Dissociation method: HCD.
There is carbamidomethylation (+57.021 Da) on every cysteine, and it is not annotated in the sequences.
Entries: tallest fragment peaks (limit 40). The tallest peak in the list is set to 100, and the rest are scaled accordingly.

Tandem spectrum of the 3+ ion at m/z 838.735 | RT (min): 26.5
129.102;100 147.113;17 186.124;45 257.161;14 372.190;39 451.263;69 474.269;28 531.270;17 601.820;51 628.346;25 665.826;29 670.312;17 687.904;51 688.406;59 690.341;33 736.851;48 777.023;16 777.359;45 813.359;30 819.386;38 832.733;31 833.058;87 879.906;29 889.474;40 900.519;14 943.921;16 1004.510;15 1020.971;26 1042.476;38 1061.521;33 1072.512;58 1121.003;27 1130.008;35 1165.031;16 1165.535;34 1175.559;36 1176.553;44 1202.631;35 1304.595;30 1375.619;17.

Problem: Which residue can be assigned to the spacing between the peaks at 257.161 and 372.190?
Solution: The observed gap, 115.029, agrees with the residue mass of aspartate (D), 115.027.

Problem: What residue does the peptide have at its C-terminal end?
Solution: Lysine (K)

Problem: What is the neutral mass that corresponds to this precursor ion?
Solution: 2513.183 Da, found by subtracting 1.00728 from the m/z and multiplying the difference by 3.

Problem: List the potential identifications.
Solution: GKADAGKEGNNPAENGDAKTDQAQK (prob. 99%)

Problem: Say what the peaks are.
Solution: {"y1-18": 129.10, "y1": 147.11, "b2": 186.12, "b3": 257.16, "b4": 372.19, "y4": 474.27, "y10^2": 531.27, "b7": 628.35, "b14^2": 670.31, "y6": 690.34, "y14^2": 736.85, "y23^3": 777.02, "b17^2": 813.36, "precursor-18^3": 832.73, "precursor-17^3": 833.06, "y8": 889.47, "y18^2": 943.92, "y9": 1004.51, "b21^2": 1020.97, "b11": 1042.48, "y10": 1061.52, "y22-17^2": 1121.00, "y23^2": 1165.03, "y23^2+i": 1165.54, "y11": 1175.56, "y11+i": 1176.55, "y12": 1304.60, "y13": 1375.62}